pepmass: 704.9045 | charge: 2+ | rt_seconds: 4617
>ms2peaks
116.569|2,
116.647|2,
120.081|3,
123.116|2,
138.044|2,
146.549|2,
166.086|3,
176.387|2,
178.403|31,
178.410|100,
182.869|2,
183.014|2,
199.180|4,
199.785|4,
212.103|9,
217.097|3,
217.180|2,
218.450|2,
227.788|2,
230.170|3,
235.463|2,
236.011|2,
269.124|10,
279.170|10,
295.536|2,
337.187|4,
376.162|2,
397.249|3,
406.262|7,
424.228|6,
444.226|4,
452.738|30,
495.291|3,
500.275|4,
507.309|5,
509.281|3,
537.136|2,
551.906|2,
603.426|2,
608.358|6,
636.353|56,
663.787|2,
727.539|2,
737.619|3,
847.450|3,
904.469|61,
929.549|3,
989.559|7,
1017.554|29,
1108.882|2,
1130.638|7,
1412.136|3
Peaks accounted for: 166.09 = y1 +F, 279.17 = y2 +L, 406.26 = b1 +[TMTpro]-T, 507.31 = b2 +T, 636.35 = b3 +E, 847.45 = b5 +PN, 904.47 = b6 +G, 1017.55 = b7 +L, 1130.64 = b8 +I, 608.36 = a3, 989.56 = a7, 212.10 = int PN, 269.12 = int PNG, 495.29 = int PNGLI, 120.08 = F immonium
Assignment: [TMTpro]-TTEPNGLILF
Confidence: low
Lower-ranked matches: [TMTpro]-TTEPNGLLLF (low)
The sequence fits with Ile and with Leu.
Observed mass: 1407.794 Da

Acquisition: Taxonomy: Homo sapiens. Cells lysed in 8 M urea/EPPS, reduced (TCEP), alkylated (iodoacetamide), methanol-chloroform precipitated, trypsin digested, TMT labelled and fractionated; analysed on Orbitrap Fusion Lumos. Enzyme used for proteolysis: trypsin. Which instrument and fragmentation? Orbitrap Fusion Lumos and HCD.